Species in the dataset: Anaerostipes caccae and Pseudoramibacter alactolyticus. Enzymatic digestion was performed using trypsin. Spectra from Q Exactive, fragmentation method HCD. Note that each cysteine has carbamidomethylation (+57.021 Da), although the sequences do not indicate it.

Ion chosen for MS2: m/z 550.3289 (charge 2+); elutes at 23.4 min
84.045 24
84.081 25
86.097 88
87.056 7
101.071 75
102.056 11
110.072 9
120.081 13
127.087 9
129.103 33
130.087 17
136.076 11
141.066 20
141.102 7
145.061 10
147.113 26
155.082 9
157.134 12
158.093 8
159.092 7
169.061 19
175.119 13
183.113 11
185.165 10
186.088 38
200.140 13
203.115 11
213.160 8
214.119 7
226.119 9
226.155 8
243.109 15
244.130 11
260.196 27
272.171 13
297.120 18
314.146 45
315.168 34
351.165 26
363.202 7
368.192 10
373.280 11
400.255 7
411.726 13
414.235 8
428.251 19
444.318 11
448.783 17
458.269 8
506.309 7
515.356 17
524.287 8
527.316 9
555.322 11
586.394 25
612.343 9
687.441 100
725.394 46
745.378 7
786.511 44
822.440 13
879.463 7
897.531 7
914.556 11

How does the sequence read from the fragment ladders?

Precursor record: m/z 550.3289 | charge 2+ | neutral mass 1098.643 Da.

Reading the y ions from the C-terminus, with water plus a proton (19.018) as the start:
y1 147.113: +128.095 = K
y2 260.196: +113.083 = L/I
y3 373.280: +113.084 = L/I
y4 444.318: +71.038 = A
y5 515.356: +71.038 = A
y6 586.394: +71.038 = A
y7 687.441: +101.047 = T
y8 786.511: +99.070 = V
y9 914.556: +128.045 = Q
Gap between the last y ion and the whole peptide (MH+): 185.09 = maybe A + N, or G + Q; order not shown

Start at 1.007 (a proton) and follow the b series from the N-terminus:
b2 186.088: +185.081 = maybe A + N, or G + Q; order not shown
b3 314.146: +128.058 = Q

From these steps alone: [185.081 Da]QVTAAALLK. L stands for leucine or isoleucine, which have the same mass.

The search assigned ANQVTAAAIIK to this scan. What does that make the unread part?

Gap 185.081 -> AN (185.080)
Whole peptide: calculated 1098.640 Da, measured 1098.643.

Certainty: near certain, 99%
Ion assignments: 147.113 = y1, 260.196 = y2, 373.280 = y3, 444.318 = y4, 515.356 = y5, 586.394 = y6, 687.441 = y7, 786.511 = y8, 914.556 = y9, 186.088 = b2, 314.146 = b3, 129.103 = y1-H2O, 130.087 = y1-NH3, 897.531 = y9-NH3, 448.783 = y9-H2O(2+), 169.061 = b2-NH3, 297.120 = b3-NH3, 822.440 = b9-H2O, 158.093 = a2, 214.119 = internal-AAA, 226.119 = internal-TAA-H2O, 243.109 = internal-NQ, 244.130 = internal-TAA, 315.168 = internal-TAAA, 84.045 = imm. Q-NH3, 84.081 = imm. K-NH3, 86.097 = imm. L/I, 87.056 = imm. N, 101.071 = imm. Q